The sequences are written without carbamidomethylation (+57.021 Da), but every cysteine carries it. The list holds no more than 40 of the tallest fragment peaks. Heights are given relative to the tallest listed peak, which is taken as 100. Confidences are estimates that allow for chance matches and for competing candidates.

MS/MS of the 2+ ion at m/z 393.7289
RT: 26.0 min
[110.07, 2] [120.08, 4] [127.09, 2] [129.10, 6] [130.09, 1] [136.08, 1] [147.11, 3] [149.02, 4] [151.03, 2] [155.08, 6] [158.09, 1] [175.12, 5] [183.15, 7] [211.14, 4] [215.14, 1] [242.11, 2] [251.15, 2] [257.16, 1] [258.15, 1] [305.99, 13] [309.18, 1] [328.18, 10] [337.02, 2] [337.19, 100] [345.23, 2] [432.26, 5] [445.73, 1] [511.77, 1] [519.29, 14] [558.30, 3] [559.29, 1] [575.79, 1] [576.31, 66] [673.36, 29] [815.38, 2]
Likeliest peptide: LPGSSAVR (prob. 0.99)
Modifications: none
Elemental formula: C33H59N11O11
Theoretical neutral mass: 785.4396 Da
Mass error: +4.7 ppm
Intensity explained: 84%
Protein match: Raftlin (RFTN1, Q14699)
Protein's organism: Homo sapiens
Matched peaks: int(PG-CO) 127.09; int(PG) 155.08; y1-NH3 158.09; y1 175.12; a2 183.15; b2 211.14; int(PGS) 242.11; y2-NH3 257.16; int(SAV) 258.15; y7-H2O^2 328.18; y7^2 337.19; y3 345.23; y4 432.26; y5 519.29; y6-H2O 558.30; y6 576.31; y7 673.36

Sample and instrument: Taxonomy: Homo sapiens. The fragmentation method was HCD.